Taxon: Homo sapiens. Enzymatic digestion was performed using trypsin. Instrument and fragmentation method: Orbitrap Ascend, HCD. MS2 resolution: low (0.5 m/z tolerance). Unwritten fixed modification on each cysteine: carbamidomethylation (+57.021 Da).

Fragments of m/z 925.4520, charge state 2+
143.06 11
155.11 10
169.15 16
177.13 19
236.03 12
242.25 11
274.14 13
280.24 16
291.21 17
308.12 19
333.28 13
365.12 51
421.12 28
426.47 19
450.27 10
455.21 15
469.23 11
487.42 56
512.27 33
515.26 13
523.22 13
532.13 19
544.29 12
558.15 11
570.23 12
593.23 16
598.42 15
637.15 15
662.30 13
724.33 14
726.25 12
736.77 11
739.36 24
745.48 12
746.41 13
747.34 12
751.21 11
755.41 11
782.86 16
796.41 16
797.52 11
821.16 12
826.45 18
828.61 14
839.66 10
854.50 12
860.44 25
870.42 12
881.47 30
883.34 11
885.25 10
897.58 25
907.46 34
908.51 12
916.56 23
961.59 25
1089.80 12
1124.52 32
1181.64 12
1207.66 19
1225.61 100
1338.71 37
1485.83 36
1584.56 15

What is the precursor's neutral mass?
1848.889 Da, obtained as 2 × (m/z − 1.00728).

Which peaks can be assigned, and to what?
| m/z | ion |
|---|---|
| 155.11 | y1 +K(+8.01) |
| 291.21 | y2 +K(+8.01) |
| 487.42 | y4 +PV |
| 745.48 | y6 +EE |
| 860.44 | y7 +D |
| 961.59 | y8 +T |
| 1124.52 | y9 +Y |
| 1225.61 | y10 +T |
| 1338.71 | y11 +I |
| 1485.83 | y12 +F |
| 365.12 | b3 +GFC |
| 512.27 | b4 +F |
| 726.25 | b6 +IT |
| 274.14 | y2-NH3 |
| 598.42 | y5-H2O |
| 1207.66 | y10-H2O |
| 177.13 | a2 |
| 916.56 | parent-H2O(2+) |

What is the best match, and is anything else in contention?
GFCFITYTDEEPVK(+8.01)K(+8.01)
Match confidence: 99%
Competing matches: nothing close

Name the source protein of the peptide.
Heterogeneous nuclear ribonucleoprotein D-like (HNRNPDL, O14979), residues 275 to 289.

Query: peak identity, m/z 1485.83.
Identity of m/z 1485.83: y12 - the last 12 residues (FITYTDEEPVKK), charge 1+.

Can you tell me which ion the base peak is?
m/z 1225.61 corresponds to y10, i.e. the last 10 residues (TYTDEEPVKK), charge 1+.